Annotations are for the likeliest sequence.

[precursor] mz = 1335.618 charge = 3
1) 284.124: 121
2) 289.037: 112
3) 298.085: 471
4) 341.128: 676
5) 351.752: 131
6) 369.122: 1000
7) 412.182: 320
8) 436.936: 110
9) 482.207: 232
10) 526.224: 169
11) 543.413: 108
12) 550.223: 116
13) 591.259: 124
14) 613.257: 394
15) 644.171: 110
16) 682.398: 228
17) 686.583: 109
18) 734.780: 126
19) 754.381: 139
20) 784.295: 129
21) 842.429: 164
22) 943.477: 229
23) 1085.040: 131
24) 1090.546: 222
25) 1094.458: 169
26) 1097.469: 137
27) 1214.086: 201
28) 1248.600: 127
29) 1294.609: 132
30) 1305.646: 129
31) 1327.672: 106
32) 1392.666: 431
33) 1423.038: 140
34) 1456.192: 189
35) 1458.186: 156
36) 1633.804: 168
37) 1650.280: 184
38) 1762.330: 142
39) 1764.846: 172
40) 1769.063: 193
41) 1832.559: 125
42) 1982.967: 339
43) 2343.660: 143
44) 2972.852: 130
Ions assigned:
- 284.12: internal PEG
- 298.09: b3
- 341.13: a4
- 369.12: b4
- 412.18: internal PEGQ
- 482.21: b5
- 526.22: internal PEGQN
- 613.26: internal PEGQNS
- 682.40: y6
- 842.43: y7
- 943.48: y8
- 1090.55: y9
- 1094.46: b11
- 1214.09: y22^2
- 1248.60: y11
- 1305.65: y12
- 1392.67: y13
- 1456.19: y26^2
- 1633.80: y15
- 1762.33: y32^2
Candidate peptides:
- C(+39.99)PGALPEGQNSPQVC(+57.02)PYGLYAEQLSGSAFTC(+57.02)PRPANK - low
Observed mass: 4003.832 Da

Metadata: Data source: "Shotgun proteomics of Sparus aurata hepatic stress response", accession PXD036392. The material is from Sparus aurata. Sample conditions: material: liver; trial: net handling; time: 45 days. The protease used was trypsin. Spectra from Q Exactive.